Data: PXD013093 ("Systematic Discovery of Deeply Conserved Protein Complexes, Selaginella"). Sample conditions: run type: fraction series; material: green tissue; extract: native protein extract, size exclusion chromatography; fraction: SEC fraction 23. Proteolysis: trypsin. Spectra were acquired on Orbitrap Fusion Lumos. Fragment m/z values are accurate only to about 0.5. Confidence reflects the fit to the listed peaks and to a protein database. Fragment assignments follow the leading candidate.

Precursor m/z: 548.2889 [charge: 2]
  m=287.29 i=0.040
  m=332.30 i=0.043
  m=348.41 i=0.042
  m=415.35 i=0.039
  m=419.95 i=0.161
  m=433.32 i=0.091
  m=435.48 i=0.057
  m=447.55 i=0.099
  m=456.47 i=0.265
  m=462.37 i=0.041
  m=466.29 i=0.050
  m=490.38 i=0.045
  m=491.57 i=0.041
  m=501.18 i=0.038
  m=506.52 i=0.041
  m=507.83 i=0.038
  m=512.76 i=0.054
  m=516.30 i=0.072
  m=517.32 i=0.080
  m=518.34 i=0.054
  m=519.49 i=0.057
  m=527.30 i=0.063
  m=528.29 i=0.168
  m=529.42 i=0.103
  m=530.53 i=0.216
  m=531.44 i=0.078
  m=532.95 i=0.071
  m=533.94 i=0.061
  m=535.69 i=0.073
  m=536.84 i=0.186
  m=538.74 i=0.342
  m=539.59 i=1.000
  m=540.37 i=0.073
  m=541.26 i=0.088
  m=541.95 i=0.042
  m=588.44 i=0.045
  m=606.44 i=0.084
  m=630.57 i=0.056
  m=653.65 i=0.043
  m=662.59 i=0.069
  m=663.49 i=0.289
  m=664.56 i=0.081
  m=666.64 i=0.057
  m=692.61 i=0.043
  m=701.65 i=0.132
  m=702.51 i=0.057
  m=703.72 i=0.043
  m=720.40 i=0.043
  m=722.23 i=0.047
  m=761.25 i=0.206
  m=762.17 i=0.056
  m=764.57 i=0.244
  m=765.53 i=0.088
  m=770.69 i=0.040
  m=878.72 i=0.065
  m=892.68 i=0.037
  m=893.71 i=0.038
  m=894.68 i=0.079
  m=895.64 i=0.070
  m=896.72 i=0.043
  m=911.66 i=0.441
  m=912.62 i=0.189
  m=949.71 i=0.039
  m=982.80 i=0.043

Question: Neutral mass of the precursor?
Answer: 1094.563 Da, i.e. (m/z − 1.00728) × 2.

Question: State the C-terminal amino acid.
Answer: Lysine (K).

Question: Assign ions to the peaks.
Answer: 519.49 -> y5; 606.44 -> y6 +S; 663.49 -> y7 +G; 764.57 -> y8 +T; 911.66 -> y9 +F; 456.47 -> y9²⁺; 433.32 -> b4; 490.38 -> b5 +G; 892.68 -> b9; 949.71 -> b10 +G; 588.44 -> y6-H2O; 447.55 -> y9-H2O²⁺; 415.35 -> b4-H2O; 539.59 -> p-H2O²⁺; 664.56 -> y7 iso1; 765.53 -> y8 iso1; 912.62 -> y9 iso1

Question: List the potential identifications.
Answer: IAFTGSTDVGK, probability 99%

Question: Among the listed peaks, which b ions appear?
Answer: b4, b5, b9 and b10.

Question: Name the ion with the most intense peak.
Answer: The peak at m/z 539.59 is p-H2O²⁺: the whole peptide after loss of water.

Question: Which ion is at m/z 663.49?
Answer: m/z 663.49 is identified as y7, representing the last 7 residues (GSTDVGK), charge 1+.